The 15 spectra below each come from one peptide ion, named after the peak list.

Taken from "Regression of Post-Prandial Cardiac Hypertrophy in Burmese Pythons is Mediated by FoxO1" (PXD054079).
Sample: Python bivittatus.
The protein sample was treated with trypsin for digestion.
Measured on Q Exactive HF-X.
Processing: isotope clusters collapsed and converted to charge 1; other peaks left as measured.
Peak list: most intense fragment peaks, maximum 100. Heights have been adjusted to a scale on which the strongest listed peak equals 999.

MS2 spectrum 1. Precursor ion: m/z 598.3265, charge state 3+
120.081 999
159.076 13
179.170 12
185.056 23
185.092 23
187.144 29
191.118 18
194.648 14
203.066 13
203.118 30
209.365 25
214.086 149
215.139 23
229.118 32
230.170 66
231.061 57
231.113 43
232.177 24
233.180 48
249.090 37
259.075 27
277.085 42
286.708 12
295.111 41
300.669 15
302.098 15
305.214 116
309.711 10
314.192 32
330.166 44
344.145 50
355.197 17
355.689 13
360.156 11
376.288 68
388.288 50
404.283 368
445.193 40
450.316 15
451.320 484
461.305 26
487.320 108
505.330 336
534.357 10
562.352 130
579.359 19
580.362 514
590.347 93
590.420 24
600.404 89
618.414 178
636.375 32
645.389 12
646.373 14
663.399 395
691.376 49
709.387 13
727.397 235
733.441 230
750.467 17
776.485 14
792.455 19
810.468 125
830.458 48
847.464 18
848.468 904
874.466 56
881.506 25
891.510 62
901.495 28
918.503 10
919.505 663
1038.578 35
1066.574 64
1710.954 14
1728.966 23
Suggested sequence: (+304.21)-VTLDDAFM(+15.99)EK(+304.21)
Reliability: 0.99
Fragment annotation: {"451.320": "y1 +K(+304.21)", "580.362": "y2 +E", "727.397": "y3 +M(+15.99)", "874.466": "y4 +F", "404.283": "b1 +(+304.21)-V", "505.330": "b2 +T", "618.414": "b3 +L", "733.441": "b4 +D", "848.468": "b5 +D", "919.505": "b6 +A", "1066.574": "b7 +F", "562.352": "y2-H2O", "663.399": "y3-CH4SO", "709.387": "y3-H2O", "355.197": "y3-H2O++", "355.689": "y3-NH3++", "810.468": "y4-CH4SO", "881.506": "y5-CH4SO", "487.320": "b2-H2O", "600.404": "b3-H2O", "830.458": "b5-H2O", "901.495": "b6-H2O", "376.288": "a1", "590.420": "a3", "891.510": "a6", "1038.578": "a7", "187.144": "internal TL-CO", "203.066": "internal DD-CO", "215.139": "internal TL", "229.118": "internal LD", "231.061": "internal DD", "249.090": "internal M(+15.99)E-CO", "259.075": "internal M(+15.99)E-H2O", "277.085": "internal M(+15.99)E", "295.111": "internal FM(+15.99)", "302.098": "internal DDA", "330.166": "internal TLD", "344.145": "internal LDD", "445.193": "internal TLDD", "120.081": "immonium F", "305.214": "tag ion"}

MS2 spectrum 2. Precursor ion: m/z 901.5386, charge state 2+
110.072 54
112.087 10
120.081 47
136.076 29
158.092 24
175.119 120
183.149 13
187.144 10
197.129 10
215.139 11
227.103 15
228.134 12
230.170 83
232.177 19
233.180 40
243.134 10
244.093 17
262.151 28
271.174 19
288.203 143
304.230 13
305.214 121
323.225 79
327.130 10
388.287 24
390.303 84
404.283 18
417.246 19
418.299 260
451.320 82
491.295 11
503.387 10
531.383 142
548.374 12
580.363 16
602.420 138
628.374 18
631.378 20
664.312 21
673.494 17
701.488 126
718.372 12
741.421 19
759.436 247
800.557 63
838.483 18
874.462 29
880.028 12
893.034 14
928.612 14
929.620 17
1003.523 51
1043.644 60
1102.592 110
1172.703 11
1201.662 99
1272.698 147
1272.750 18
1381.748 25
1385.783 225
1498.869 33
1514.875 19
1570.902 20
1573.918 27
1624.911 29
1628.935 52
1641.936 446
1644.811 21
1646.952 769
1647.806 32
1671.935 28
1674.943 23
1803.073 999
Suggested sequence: (+304.21)-LLAVVQDQTIEIR
Reliability: 0.99
Fragment annotation: {"175.119": "y1 +R", "288.203": "y2 +I", "417.246": "y3 +E", "631.378": "y5 +TI", "759.436": "y6 +Q", "874.462": "y7 +D", "418.299": "b1 +(+304.21)-L", "531.383": "b2 +L", "602.420": "b3 +A", "701.488": "b4 +V", "800.557": "b5 +V", "928.612": "b6 +Q", "1043.644": "b7 +D", "1272.750": "b9 +QT", "1514.875": "b11 +IE", "158.092": "y1-NH3", "271.174": "y2-NH3", "741.421": "y6-H2O", "390.303": "a1", "503.387": "a2", "673.494": "a4", "893.034": "precursor-NH3++", "112.087": "immonium R-NH3", "305.214": "tag ion"}

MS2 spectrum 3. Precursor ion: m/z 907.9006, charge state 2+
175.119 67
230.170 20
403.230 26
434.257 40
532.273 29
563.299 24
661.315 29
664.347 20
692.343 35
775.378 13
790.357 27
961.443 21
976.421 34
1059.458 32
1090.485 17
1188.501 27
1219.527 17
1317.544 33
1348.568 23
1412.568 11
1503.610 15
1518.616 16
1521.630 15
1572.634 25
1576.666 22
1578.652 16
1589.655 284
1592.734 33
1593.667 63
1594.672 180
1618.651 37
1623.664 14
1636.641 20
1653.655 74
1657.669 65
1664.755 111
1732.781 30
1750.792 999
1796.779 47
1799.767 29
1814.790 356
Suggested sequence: (+304.21)-EEEM(+15.99)GEEEEVER
Reliability: 0.90
Fragment annotation: {"175.119": "y1 +R", "403.230": "y3 +VE", "532.273": "y4 +E", "661.315": "y5 +E", "790.357": "y6 +E", "976.421": "y8 +GE", "434.257": "b1 +(+304.21)-E", "563.299": "b2 +E", "692.343": "b3 +E", "1412.568": "b9", "1059.458": "y9-CH4SO", "1188.501": "y10-CH4SO", "1317.544": "y11-CH4SO", "775.378": "b4-CH4SO", "961.443": "b6-CH4SO", "1090.485": "b7-CH4SO", "1219.527": "b8-CH4SO", "1348.568": "b9-CH4SO", "664.347": "a3", "1814.790": "precursor"}

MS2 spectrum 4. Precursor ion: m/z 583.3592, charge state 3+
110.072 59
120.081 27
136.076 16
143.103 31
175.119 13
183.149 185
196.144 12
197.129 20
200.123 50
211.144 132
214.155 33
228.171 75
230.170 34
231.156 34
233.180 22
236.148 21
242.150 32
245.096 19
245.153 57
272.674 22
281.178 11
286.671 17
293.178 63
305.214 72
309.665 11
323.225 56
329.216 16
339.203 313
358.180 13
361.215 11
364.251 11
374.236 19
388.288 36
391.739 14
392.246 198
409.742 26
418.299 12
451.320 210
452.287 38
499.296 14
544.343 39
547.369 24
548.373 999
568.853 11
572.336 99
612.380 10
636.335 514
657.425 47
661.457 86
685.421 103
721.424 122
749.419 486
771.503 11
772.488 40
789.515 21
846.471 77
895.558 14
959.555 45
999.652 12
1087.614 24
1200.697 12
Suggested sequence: (+304.21)-SPM(+15.99)IPLQLPK(+304.21)
Reliability: 0.99
Fragment annotation: {"451.320": "y1 +K(+304.21)", "548.373": "y2 +P", "661.457": "y3 +L", "789.515": "y4 +Q", "999.652": "y6 +PL", "392.246": "b1 +(+304.21)-S", "636.335": "b3 +PM(+15.99)", "749.419": "b4 +I", "846.471": "b5 +P", "959.555": "b6 +L", "1087.614": "b7 +Q", "1200.697": "b8 +L", "771.503": "y4-H2O", "772.488": "y4-NH3", "572.336": "b3-CH4SO", "685.421": "b4-CH4SO", "895.558": "b6-CH4SO", "364.251": "a1", "721.424": "a4", "183.149": "internal IP-CO", "211.144": "internal IP", "214.155": "internal LQ-CO", "242.150": "internal LQ", "245.096": "internal PM(+15.99)", "339.203": "internal PLQ", "358.180": "internal PM(+15.99)I", "452.287": "internal IPLQ", "305.214": "tag ion"}

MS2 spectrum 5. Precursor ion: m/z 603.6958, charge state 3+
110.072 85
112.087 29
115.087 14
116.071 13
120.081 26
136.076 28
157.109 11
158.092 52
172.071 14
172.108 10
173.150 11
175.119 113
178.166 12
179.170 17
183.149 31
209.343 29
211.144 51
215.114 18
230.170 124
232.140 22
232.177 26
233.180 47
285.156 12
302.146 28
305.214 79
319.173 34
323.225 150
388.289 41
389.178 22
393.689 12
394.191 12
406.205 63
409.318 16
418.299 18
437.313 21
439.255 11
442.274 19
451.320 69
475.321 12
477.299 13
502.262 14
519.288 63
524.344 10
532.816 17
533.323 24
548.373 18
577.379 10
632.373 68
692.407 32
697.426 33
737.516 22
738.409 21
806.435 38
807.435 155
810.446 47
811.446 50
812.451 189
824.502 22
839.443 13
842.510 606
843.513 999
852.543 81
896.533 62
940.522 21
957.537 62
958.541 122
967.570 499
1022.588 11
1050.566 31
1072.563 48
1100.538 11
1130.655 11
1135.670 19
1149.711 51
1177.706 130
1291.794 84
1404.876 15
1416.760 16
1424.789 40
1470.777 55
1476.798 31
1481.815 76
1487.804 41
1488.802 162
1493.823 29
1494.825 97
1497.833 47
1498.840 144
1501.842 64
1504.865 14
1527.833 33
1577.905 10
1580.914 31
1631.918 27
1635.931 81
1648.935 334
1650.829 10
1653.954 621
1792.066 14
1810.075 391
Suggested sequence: (+304.21)-K(+304.21)DDPLLLSSGR
Reliability: 0.99
Fragment annotation: {"175.119": "y1 +R", "232.140": "y2 +G", "319.173": "y3 +S", "406.205": "y4 +S", "519.288": "y5 +L", "632.373": "y6 +L", "842.510": "y8 +PL", "957.537": "y9 +D", "1072.563": "y10 +D", "737.516": "b1 +(+304.21)-K(+304.21)", "852.543": "b2 +D", "967.570": "b3 +D", "532.816": "b4++ +P", "1177.706": "b5 +L", "157.109": "y1-H2O", "158.092": "y1-NH3", "215.114": "y2-NH3", "302.146": "y3-NH3", "389.178": "y4-NH3", "502.262": "y5-NH3", "824.502": "y8-H2O", "1149.711": "a5", "437.313": "internal PLLL", "439.255": "internal DPLL", "524.344": "internal PLLLS", "112.087": "immonium R-NH3", "305.214": "tag ion"}

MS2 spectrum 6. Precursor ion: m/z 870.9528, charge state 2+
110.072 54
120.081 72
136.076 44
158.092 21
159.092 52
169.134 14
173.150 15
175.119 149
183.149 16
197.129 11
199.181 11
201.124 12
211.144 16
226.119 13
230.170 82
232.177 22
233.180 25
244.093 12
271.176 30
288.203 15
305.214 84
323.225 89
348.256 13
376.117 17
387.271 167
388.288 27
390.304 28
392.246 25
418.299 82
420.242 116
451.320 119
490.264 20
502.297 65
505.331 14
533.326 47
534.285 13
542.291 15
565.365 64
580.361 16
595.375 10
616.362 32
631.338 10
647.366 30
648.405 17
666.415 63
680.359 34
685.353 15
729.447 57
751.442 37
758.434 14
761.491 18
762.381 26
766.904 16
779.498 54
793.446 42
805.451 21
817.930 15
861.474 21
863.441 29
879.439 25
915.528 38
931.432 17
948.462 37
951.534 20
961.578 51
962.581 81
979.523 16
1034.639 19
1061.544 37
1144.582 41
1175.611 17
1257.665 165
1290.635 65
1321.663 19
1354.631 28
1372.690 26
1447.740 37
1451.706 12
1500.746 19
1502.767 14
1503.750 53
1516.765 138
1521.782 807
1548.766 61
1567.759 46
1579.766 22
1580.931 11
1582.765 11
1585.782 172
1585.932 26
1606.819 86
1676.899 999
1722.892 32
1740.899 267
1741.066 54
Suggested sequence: (+304.21)-DLM(+15.99)LWMEDVIR
Reliability: 0.99
Fragment annotation: {"175.119": "y1 +R", "288.203": "y2 +I", "387.271": "y3 +V", "502.297": "y4 +D", "631.338": "y5 +E", "762.381": "y6 +M", "948.462": "y7 +W", "1061.544": "y8 +L", "1321.663": "y10 +LM(+15.99)", "420.242": "b1 +(+304.21)-D", "533.326": "b2 +L", "680.359": "b3 +M(+15.99)", "793.446": "b4 +L", "979.523": "b5 +W", "1354.631": "b8 +MED", "158.092": "y1-NH3", "271.176": "y2-NH3", "931.432": "y7-NH3", "1144.582": "y9-CH4SO", "1257.665": "y10-CH4SO", "616.362": "b3-CH4SO", "729.447": "b4-CH4SO", "915.528": "b5-CH4SO", "1175.611": "b7-CH4SO", "1290.635": "b8-CH4SO", "1548.766": "b10-H2O", "392.246": "a1", "505.331": "a2", "951.534": "a5", "1740.899": "precursor", "159.092": "immonium W", "305.214": "tag ion"}

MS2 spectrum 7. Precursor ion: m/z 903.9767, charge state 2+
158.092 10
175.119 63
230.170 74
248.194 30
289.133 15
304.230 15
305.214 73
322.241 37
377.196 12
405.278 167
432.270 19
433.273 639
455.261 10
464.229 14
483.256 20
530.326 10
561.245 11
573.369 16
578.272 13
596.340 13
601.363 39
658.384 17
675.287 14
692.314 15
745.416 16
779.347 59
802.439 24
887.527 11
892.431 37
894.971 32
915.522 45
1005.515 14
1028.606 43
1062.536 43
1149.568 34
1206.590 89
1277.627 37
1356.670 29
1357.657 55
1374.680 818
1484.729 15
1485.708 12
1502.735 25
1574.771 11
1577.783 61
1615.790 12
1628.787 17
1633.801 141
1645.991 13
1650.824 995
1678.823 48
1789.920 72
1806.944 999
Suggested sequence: (+304.21)-QPAGSGLISNNSAMR
Reliability: 0.99
Fragment annotation: {"175.119": "y1 +R", "377.196": "y3 +AM", "464.229": "y4 +S", "578.272": "y5 +N", "692.314": "y6 +N", "779.347": "y7 +S", "892.431": "y8 +I", "1005.515": "y9 +L", "1062.536": "y10 +G", "1149.568": "y11 +S", "1206.590": "y12 +G", "1277.627": "y13 +A", "1374.680": "y14 +P", "433.273": "b1 +(+304.21)-Q", "530.326": "b2 +P", "601.363": "b3 +A", "658.384": "b4 +G", "745.416": "b5 +S", "802.439": "b6 +G", "915.522": "b7 +L", "1028.606": "b8 +I", "158.092": "y1-NH3", "289.133": "y2-NH3", "561.245": "y5-NH3", "675.287": "y6-NH3", "1356.670": "y14-H2O", "1357.657": "y14-NH3", "405.278": "a1", "573.369": "a3", "887.527": "a7", "894.971": "precursor-H2O++", "1806.944": "precursor", "483.256": "internal PAGSGL", "305.214": "tag ion"}

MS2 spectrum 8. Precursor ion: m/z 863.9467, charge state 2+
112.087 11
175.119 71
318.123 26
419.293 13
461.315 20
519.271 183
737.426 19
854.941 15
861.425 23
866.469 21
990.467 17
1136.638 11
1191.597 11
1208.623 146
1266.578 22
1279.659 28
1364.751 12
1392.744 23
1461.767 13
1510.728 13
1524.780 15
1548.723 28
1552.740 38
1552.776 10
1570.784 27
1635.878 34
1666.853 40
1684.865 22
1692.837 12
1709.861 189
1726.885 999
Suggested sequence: (+304.21)-RFEELGGDALC(+57.02)R
Reliability: 0.99
Fragment annotation: {"175.119": "y1 +R", "519.271": "y4 +ALC(+57.02)", "861.425": "y8", "990.467": "y9 +E", "1266.578": "y11 +FE", "461.315": "b1 +(+304.21)-R", "737.426": "b3 +FE", "866.469": "b4 +E", "1208.623": "b8", "1279.659": "b9 +A", "1392.744": "b10 +L", "1552.776": "b11 +C(+57.02)", "318.123": "y2-NH3", "1191.597": "b8-NH3", "1364.751": "a10", "1524.780": "a11", "854.941": "precursor-H2O++", "1726.885": "precursor", "112.087": "immonium R-NH3"}

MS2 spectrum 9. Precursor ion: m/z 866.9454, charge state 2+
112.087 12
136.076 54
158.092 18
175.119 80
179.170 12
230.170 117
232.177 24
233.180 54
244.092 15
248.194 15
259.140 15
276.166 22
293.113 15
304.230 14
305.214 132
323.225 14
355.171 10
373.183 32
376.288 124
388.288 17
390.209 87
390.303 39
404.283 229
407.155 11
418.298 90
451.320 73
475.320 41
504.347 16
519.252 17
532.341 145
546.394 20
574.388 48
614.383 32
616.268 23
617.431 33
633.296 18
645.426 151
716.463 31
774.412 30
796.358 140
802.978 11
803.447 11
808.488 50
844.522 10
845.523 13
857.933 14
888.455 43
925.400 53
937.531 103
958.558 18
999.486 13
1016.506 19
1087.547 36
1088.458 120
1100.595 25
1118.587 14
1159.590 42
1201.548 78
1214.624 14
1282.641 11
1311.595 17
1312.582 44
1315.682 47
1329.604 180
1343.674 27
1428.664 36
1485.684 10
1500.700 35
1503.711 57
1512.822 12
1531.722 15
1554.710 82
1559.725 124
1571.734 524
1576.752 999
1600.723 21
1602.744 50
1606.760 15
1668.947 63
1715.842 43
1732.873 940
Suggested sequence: (+304.21)-VQIYEYNENTR
Reliability: 0.99
Fragment annotation: {"175.119": "y1 +R", "276.166": "y2 +T", "390.209": "y3 +N", "519.252": "y4 +E", "633.296": "y5 +N", "796.358": "y6 +Y", "925.400": "y7 +E", "1088.458": "y8 +Y", "1201.548": "y9 +I", "1329.604": "y10 +Q", "404.283": "b1 +(+304.21)-V", "532.341": "b2 +Q", "645.426": "b3 +I", "808.488": "b4 +Y", "937.531": "b5 +E", "1100.595": "b6 +Y", "1343.674": "b8 +NE", "158.092": "y1-NH3", "259.140": "y2-NH3", "373.183": "y3-NH3", "616.268": "y5-NH3", "1311.595": "y10-H2O", "1312.582": "y10-NH3", "376.288": "a1", "504.347": "a2", "617.431": "a3", "1315.682": "a8", "857.933": "precursor-H2O++", "1732.873": "precursor", "407.155": "internal EYN", "112.087": "immonium R-NH3", "136.076": "immonium Y", "305.214": "tag ion"}

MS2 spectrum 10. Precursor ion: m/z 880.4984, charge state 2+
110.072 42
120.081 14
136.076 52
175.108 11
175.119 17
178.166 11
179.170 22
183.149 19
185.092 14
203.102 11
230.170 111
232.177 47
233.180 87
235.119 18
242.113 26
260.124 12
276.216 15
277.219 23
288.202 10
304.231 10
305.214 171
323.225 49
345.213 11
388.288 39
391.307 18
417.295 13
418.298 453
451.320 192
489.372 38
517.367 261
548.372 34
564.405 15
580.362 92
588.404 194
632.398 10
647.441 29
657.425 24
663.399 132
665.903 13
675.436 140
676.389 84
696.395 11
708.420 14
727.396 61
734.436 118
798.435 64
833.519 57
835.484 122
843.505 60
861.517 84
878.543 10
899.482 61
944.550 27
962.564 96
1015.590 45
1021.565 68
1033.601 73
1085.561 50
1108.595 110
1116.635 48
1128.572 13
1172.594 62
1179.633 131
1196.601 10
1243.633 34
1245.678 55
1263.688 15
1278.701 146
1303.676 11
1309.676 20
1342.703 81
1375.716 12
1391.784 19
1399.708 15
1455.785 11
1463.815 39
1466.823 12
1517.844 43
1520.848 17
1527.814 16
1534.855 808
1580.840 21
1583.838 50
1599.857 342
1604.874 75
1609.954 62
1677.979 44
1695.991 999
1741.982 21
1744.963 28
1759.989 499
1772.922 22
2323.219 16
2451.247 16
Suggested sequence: (+304.21)-IVASWTAM(+15.99)EK(+304.21)
Reliability: 0.99
Fragment annotation: {"451.320": "y1 +K(+304.21)", "580.362": "y2 +E", "727.396": "y3 +M(+15.99)", "798.435": "y4 +A", "899.482": "y5 +T", "1085.561": "y6 +W", "1172.594": "y7 +S", "1243.633": "y8 +A", "1342.703": "y9 +V", "418.298": "b1 +(+304.21)-I", "517.367": "b2 +V", "588.404": "b3 +A", "675.436": "b4 +S", "861.517": "b5 +W", "962.564": "b6 +T", "1033.601": "b7 +A", "1309.676": "b9 +M(+15.99)E", "663.399": "y3-CH4SO", "734.436": "y4-CH4SO", "835.484": "y5-CH4SO", "1021.565": "y6-CH4SO", "1108.595": "y7-CH4SO", "1179.633": "y8-CH4SO", "1278.701": "y9-CH4SO", "657.425": "b4-H2O", "843.505": "b5-H2O", "944.550": "b6-H2O", "1015.590": "b7-H2O", "1116.635": "b8-CH4SO", "1245.678": "b9-CH4SO", "489.372": "a2", "647.441": "a4", "833.519": "a5", "1759.989": "precursor", "305.214": "tag ion"}

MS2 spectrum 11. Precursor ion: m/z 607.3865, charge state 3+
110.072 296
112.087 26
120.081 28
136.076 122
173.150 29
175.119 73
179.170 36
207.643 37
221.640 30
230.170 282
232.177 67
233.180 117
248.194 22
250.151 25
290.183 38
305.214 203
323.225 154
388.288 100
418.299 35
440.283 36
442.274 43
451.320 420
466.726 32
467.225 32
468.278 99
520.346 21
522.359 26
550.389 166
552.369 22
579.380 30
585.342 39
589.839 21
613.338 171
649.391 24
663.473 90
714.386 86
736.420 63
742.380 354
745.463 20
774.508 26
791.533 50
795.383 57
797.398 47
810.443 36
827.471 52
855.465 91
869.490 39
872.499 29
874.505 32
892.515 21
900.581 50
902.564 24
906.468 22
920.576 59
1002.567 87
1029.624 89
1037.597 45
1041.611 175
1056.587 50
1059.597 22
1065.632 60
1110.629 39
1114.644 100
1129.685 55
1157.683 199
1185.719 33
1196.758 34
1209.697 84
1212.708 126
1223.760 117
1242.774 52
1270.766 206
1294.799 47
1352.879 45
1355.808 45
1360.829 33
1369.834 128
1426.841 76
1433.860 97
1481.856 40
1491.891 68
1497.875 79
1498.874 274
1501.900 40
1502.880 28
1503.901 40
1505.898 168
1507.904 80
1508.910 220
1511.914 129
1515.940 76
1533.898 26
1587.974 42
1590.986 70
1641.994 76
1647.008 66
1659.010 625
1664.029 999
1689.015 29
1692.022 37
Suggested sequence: (+304.21)-YK(+304.21)EQLVK(+304.21)
Reliability: 0.99
Fragment annotation: {"451.320": "y1 +K(+304.21)", "550.389": "y2 +V", "663.473": "y3 +L", "791.533": "y4 +Q", "920.576": "y5 +E", "1352.879": "y6 +K(+304.21)", "468.278": "b1 +(+304.21)-Y", "900.581": "b2 +K(+304.21)", "1029.624": "b3 +E", "1157.683": "b4 +Q", "1270.766": "b5 +L", "1369.834": "b6 +V", "774.508": "y4-NH3", "902.564": "y5-H2O", "440.283": "a1", "1129.685": "a4", "1242.774": "a5", "136.076": "immonium Y", "305.214": "tag ion"}

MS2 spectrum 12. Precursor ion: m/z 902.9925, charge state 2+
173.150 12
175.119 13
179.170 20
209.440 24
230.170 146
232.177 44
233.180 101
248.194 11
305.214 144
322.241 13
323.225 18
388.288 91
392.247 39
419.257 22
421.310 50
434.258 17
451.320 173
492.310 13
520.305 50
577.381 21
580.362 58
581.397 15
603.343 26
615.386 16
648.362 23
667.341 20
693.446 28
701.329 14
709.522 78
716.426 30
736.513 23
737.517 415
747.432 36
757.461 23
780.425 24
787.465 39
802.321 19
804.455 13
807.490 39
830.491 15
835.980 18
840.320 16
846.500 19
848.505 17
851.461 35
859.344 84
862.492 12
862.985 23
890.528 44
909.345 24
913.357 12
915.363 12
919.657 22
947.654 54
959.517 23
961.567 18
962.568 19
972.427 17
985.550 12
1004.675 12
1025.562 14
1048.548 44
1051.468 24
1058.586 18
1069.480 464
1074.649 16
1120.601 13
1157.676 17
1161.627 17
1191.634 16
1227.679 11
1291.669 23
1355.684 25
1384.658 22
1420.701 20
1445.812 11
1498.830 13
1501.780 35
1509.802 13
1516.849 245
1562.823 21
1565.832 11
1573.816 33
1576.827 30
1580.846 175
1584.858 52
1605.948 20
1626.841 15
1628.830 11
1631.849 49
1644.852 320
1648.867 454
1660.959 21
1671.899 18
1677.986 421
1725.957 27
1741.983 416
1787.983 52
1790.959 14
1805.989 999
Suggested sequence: (+304.21)-SQM(+15.99)LAM(+15.99)NIEK(+304.21)
Reliability: 0.90
Fragment annotation: {"451.320": "y1 +K(+304.21)", "580.362": "y2 +E", "693.446": "y3 +I", "807.490": "y4 +N", "1025.562": "y6 +AM(+15.99)", "392.247": "b1 +(+304.21)-S", "520.305": "b2 +Q", "667.341": "b3 +M(+15.99)", "780.425": "b4 +L", "851.461": "b5 +A", "890.528": "y5-CH4SO", "961.567": "y6-CH4SO", "1074.649": "y7-CH4SO", "603.343": "b3-CH4SO", "716.426": "b4-CH4SO", "787.465": "b5-CH4SO", "1048.548": "b7-CH4SO", "1161.627": "b8-CH4SO", "492.310": "a2", "305.214": "tag ion", "962.568": "y6-CH4SO M+1"}

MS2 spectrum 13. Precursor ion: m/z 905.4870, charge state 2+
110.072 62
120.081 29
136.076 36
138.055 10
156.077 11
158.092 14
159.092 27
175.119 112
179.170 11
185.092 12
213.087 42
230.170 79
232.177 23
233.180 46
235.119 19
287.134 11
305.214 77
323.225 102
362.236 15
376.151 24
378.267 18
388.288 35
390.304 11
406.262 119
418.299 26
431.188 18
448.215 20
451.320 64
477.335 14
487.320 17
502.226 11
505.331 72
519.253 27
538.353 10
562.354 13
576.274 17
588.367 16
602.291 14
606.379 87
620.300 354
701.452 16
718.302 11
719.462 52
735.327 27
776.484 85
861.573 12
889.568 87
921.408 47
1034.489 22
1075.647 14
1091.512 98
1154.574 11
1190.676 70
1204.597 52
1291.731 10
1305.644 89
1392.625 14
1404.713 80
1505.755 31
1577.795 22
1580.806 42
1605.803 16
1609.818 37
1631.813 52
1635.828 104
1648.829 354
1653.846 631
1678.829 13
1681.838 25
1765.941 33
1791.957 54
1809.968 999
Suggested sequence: (+304.21)-TVTLGIWDTAGSER
Reliability: 0.99
Fragment annotation: {"175.119": "y1 +R", "448.215": "y4 +GSE", "519.253": "y5 +A", "620.300": "y6 +T", "735.327": "y7 +D", "921.408": "y8 +W", "1034.489": "y9 +I", "1091.512": "y10 +G", "1204.597": "y11 +L", "1305.644": "y12 +T", "1404.713": "y13 +V", "406.262": "b1 +(+304.21)-T", "505.331": "b2 +V", "606.379": "b3 +T", "719.462": "b4 +L", "776.484": "b5 +G", "889.568": "b6 +I", "1075.647": "b7 +W", "1190.676": "b8 +D", "1291.731": "b9 +T", "158.092": "y1-NH3", "287.134": "y2-NH3", "431.188": "y4-NH3", "502.226": "y5-NH3", "602.291": "y6-H2O", "718.302": "y7-NH3", "487.320": "b2-H2O", "588.367": "b3-H2O", "701.452": "b4-H2O", "378.267": "a1", "477.335": "a2", "861.573": "a6", "1809.968": "precursor", "159.092": "immonium W", "305.214": "tag ion"}

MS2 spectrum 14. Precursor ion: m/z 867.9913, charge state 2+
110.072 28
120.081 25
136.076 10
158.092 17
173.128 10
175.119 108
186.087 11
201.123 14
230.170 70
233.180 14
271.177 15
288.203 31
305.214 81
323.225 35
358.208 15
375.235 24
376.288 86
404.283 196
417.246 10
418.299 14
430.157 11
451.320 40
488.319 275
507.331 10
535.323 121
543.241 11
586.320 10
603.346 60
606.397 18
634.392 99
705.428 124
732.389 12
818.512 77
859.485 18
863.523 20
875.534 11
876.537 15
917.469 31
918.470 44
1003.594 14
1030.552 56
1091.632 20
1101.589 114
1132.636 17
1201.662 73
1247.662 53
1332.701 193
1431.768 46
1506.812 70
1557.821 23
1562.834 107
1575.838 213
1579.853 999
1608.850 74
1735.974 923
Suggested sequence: (+304.21)-VMVALGQEDLSIR
Reliability: 0.99
Fragment annotation: {"175.119": "y1 +R", "288.203": "y2 +I", "375.235": "y3 +S", "488.319": "y4 +L", "603.346": "y5 +D", "732.389": "y6 +E", "917.469": "y8 +GQ", "1030.552": "y9 +L", "1101.589": "y10 +A", "404.283": "b1 +(+304.21)-V", "535.323": "b2 +M", "634.392": "b3 +V", "705.428": "b4 +A", "818.512": "b5 +L", "875.534": "b6 +G", "1003.594": "b7 +Q", "1132.636": "b8 +E", "1247.662": "b9 +D", "158.092": "y1-NH3", "271.177": "y2-NH3", "358.208": "y3-NH3", "586.320": "y5-NH3", "376.288": "a1", "507.331": "a2", "606.397": "a3", "859.485": "precursor-NH3++", "430.157": "internal GQED", "305.214": "tag ion"}

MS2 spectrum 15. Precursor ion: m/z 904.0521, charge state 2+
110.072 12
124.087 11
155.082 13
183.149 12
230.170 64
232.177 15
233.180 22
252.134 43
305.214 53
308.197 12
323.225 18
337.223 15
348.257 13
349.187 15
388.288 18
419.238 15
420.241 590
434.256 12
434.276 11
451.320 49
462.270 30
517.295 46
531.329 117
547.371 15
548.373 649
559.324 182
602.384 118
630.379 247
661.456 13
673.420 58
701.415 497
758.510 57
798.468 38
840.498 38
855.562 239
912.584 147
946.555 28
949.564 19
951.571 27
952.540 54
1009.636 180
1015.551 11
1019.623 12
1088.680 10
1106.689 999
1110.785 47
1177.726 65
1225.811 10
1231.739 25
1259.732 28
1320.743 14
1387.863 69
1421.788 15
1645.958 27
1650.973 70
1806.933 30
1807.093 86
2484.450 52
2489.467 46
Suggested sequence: (+304.21)-DPIAPPGPPIPK(+304.21)
Reliability: 0.99
Fragment annotation: {"451.320": "y1 +K(+304.21)", "548.373": "y2 +P", "661.456": "y3 +I", "758.510": "y4 +P", "855.562": "y5 +P", "912.584": "y6 +G", "1009.636": "y7 +P", "1106.689": "y8 +P", "1177.726": "y9 +A", "1387.863": "y11 +PI", "420.241": "b1 +(+304.21)-D", "517.295": "b2 +P", "630.379": "b3 +I", "701.415": "b4 +A", "798.468": "b5 +P", "952.540": "b7 +PG", "1259.732": "b10 +PPI", "602.384": "a3", "673.420": "a4", "1231.739": "a10", "1807.093": "precursor", "155.082": "internal PG", "252.134": "internal PPG", "308.197": "internal PPI", "349.187": "internal PPGP", "462.270": "internal PGPPI", "559.324": "internal PPGPPI", "305.214": "tag ion"}